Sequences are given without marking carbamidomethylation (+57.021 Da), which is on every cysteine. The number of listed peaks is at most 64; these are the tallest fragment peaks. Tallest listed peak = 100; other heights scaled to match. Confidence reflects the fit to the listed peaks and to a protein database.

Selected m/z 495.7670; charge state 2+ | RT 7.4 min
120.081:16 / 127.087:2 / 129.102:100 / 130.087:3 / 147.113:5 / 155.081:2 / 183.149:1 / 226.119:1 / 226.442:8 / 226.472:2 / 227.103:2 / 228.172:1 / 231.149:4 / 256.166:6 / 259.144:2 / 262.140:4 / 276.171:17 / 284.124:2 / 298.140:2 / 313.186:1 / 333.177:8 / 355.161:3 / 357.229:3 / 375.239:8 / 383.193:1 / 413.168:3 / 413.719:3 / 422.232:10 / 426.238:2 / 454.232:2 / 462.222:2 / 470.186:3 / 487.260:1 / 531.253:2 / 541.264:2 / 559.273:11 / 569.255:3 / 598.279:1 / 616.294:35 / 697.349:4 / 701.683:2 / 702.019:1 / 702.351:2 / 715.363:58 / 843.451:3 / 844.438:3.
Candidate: FKVGPEADK
Certainty: 0.99
PTMs: none; Theoretical neutral mass: 989.5182 Da; Precursor mass error: +1.3 ppm; Bond coverage: 8 of 8; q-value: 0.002; From protein: Fibrinogen gamma chain (FGG, P02679); Measured neutral mass: 989.519 Da; Peptide ends: one end was not made by the enzyme; Order not fixed by the main ion series: none
Assignments:
ion	m/z
y1	147.113
y2	262.140
y3	333.177
y4	462.222
y5	559.273
y6	616.294
y7	715.363
y8	843.451
y8++	422.232
b2	276.171
b3	375.239
y1-H2O	129.102
y1-NH3	130.087
y5-H2O	541.264
y6-H2O	598.279
y7-H2O	697.349
y8-NH3++	413.719
b2-NH3	259.144
b3-H2O	357.229
internal GP-CO	127.087
internal GP	155.081
internal PE	227.103
internal KV	228.172
internal GPE	284.124
internal PEA	298.140
internal GPEA	355.161
internal VGPE	383.193
internal PEAD	413.168
Imm-F	120.081

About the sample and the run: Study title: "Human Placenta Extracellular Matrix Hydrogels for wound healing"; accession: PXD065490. The biological source of the sample is Homo sapiens. Sample conditions: material: decellularized placental extracellular matrix. Digestion was done with trypsin. Tandem mass spectra were obtained on Orbitrap Exploris 480.